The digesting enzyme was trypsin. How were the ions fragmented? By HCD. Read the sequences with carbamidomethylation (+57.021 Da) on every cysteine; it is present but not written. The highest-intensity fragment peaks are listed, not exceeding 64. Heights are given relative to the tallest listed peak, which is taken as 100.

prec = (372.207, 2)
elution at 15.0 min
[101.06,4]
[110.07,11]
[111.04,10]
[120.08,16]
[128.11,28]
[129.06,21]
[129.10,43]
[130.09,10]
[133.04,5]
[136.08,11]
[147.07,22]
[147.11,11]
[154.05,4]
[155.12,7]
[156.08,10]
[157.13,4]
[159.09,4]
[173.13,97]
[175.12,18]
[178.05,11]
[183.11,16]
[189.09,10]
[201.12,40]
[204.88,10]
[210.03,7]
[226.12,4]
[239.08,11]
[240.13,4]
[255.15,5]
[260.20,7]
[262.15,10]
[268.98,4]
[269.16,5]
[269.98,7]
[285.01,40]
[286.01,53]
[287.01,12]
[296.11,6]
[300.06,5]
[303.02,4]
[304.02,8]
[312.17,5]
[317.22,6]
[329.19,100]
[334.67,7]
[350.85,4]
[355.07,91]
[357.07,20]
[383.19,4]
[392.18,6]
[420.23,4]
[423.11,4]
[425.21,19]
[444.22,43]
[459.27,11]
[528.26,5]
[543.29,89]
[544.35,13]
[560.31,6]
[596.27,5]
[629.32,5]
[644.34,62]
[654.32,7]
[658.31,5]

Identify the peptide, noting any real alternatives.
1) VTVDGPR - 0.99

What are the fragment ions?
{"y1 +R": 175.12, "y3 +GP": 329.19, "y4 +D": 444.22, "y5 +V": 543.29, "y6 +T": 644.34, "b2 +VT": 201.12, "y2-17": 255.15, "y3-17": 312.17, "b2-18": 183.11, "a2": 173.13}

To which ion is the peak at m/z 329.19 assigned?
The signal at m/z 329.19 is annotated y3: the last 3 residues (GPR), charge 1+.

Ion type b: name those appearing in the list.
b2.

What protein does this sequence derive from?
Runt-related transcription factor 2 (RUNX2, Q13950), residues 219 to 225; the same sequence is also encoded elsewhere (other genes: 1).

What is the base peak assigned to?
m/z 329.19 is assigned as y3, that is, the last 3 residues (GPR), charge 1+.